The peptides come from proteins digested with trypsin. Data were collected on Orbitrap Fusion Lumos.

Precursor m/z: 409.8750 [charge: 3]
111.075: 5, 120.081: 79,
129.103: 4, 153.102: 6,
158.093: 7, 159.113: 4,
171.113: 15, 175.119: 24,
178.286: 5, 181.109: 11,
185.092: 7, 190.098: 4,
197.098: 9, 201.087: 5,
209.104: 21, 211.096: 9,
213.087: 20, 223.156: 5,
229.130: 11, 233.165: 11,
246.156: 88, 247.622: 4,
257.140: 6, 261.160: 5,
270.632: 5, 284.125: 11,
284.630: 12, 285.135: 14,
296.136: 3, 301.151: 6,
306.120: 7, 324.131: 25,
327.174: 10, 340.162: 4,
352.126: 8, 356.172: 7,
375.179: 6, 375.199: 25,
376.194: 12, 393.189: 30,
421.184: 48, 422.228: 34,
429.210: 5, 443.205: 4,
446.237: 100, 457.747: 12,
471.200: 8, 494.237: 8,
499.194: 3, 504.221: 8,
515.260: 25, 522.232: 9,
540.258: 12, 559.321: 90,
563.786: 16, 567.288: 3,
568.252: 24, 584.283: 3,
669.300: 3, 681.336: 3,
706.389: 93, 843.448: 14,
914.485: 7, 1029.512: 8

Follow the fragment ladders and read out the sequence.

Since the precursor at m/z 409.8750 has charge 3+, its neutral mass is 1226.603 Da.

y series, C-terminal residue first, counted from water plus a proton (19.018):
y1 175.119: +156.101 = R
y2 246.156: +71.037 = A
y3 375.199: +129.043 = E
y4 446.237: +71.038 = A
y5 559.321: +113.084 = L/I
y6 706.389: +147.068 = F
y7 843.448: +137.059 = H
y8 914.485: +71.037 = A
y9 1029.512: +115.027 = D
From: last y ion; to: whole peptide (MH+); difference: 198.10 = a gap (could be P + T, in either order)

b ladder, starting at 1.007 for a proton, read from the N-terminus:
b ion 522.232: +521.225 = a stretch of undetermined residues
b ion 669.300: +147.068 = F

Sequence with mass gaps: [198.10]DAHFLAEAR. Each L may be isoleucine.

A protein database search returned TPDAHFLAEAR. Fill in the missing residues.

- TP: calculated 198.100, observed 198.10
Whole peptide: calculated 1226.604 Da, measured 1226.603.

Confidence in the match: 99%
Ions assigned: 120.08: imm. F, 158.09: y1-NH3, 171.11: a2, 175.12: y1, 181.11: int. AH-CO, 185.09: int. PD-CO, 201.09: int. AE, 209.10: int. AH, 213.09: int. PD, 229.13: y2-NH3, 233.17: int. FL-CO, 246.16: y2, 257.14: int. HF-CO, 261.16: int. FL, 284.13: int. PDA, 285.14: int. HF, 324.13: int. DAH, 356.17: int. AHF, 375.20: y3, 376.19: y10^3+, 421.18: int. PDAH, 422.23: y7^2+, 429.21: y4-NH3, 446.24: y4, 457.75: y8^2+, 471.20: int. DAHF, 494.24: a5, 504.22: b5-H2O, 515.26: y9^2+, 522.23: b5, 559.32: y5, 563.79: y10^2+, 568.25: int. PDAHF, 669.30: b6, 681.34: int. PDAHFL, 706.39: y6, 843.45: y7, 914.49: y8, 1029.51: y9